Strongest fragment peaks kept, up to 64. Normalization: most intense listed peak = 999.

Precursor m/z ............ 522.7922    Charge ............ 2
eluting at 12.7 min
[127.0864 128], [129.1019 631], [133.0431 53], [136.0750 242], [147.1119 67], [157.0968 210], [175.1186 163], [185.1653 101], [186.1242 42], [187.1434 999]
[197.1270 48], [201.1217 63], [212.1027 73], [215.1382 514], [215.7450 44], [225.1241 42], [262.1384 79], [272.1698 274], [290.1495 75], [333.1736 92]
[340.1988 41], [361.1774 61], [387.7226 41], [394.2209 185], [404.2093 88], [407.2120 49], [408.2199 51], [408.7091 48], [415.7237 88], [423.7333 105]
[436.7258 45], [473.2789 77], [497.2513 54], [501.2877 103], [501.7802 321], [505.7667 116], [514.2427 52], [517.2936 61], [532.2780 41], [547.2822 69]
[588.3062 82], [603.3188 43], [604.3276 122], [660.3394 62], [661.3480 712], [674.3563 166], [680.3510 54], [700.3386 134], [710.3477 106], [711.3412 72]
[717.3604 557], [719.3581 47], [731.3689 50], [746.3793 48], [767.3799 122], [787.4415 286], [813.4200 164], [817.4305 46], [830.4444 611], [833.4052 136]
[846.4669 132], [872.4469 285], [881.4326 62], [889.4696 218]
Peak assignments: [(175.1186, "y1"), (361.1774, "y3"), (532.2780, "y4"), (660.3394, "y5"), (717.3604, "y6"), (830.4444, "y7"), (415.7237, "y7++"), (215.1382, "b2"), (700.3386, "y6-NH3"), (813.4200, "y7-NH3"), (407.2120, "y7-NH3++"), (197.1270, "b2-H2O"), (187.1434, "a2")]
Matches: {"TIIGQK[+43.0058]GER": "probable, 90%"}
Mods: carbamylation on K6 | Calculated mass: 1043.5724 Da | Precursor mass error: -2.4 ppm | Matched intensity: 35% | Backbone bonds with an ion: 6 of 8 | From protein: Vigilin (HDLBP, Q00341) | Species: Homo sapiens

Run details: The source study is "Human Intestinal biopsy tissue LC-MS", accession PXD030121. Origin (species): Homo sapiens. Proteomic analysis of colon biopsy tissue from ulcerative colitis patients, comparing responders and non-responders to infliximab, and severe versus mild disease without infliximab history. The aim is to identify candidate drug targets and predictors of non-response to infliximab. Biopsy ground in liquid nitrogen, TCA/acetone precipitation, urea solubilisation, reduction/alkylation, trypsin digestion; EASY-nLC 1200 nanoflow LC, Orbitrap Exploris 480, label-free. Recorded for this sample: material: colon biopsy tissue; clinical group: severe ulcerative colitis; treatment: none (no infliximab history). Enzyme: trypsin. The mass spectrometer used was Orbitrap Exploris 480, with HCD as the fragmentation method.